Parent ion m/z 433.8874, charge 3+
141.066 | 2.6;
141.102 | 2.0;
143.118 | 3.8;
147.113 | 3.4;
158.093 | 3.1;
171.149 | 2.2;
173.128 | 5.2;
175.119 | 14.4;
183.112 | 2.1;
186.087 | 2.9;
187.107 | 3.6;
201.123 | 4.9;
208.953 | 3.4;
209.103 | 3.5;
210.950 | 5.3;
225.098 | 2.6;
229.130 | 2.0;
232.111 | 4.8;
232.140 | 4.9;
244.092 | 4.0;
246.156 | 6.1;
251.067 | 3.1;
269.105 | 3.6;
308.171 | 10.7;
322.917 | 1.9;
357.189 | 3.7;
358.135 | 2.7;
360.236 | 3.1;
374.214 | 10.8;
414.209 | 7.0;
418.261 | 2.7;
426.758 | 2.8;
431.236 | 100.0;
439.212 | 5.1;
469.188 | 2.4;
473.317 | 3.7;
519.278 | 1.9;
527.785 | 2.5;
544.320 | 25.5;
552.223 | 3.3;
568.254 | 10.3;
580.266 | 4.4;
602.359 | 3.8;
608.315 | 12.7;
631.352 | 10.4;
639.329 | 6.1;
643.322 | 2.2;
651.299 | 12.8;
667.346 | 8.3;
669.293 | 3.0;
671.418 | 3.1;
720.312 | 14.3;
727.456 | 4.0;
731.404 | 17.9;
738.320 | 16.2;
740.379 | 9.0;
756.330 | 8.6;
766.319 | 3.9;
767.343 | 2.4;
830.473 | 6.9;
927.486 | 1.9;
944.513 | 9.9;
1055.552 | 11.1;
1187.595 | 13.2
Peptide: VAHMETSLGQAR (confident)
Modifications: none
Formula: C53H90N18O18S
Calculated monoisotopic mass: 1298.6401 Da
Error: +0.2 ppm
Explained intensity: 55%
Backbone bonds with an ion: 9 of 11
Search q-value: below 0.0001
From protein: Nestin (NES, P48681)
Residues: 197-208
Species: Homo sapiens
Order not shown by the fragments: V1-H3
Explained peaks: 175.119: y_1 +R, 246.156: y_2 +A, 374.214: y_3 +Q, 431.236: y_4 +G, 544.320: y_5 +L, 631.352: y_6 +S, 308.171: b_3 +VAH, 439.212: b_4 +M, 568.254: b_5 +E, 756.330: b_7 +TS, 158.093: y_1-NH3, 229.130: y_2-NH3, 357.189: y_3-NH3, 414.209: y_4-NH3, 738.320: b_7-H2O, 143.118: a_2, 173.128: int(SL-CO), 183.112: int(SL-H2O), 186.087: int(GQ), 201.123: int(SL), 209.103: int(AH), 269.105: int(HM), 469.188: int(AHME)

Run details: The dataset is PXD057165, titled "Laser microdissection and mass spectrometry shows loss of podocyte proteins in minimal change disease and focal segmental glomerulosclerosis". Source organism: Homo sapiens. Experimental condition: material: kidney glomeruli (laser-microdissected, FFPE biopsy); clinical group: membranous nephropathy. Proteins were digested with trypsin. Instrument = Q Exactive.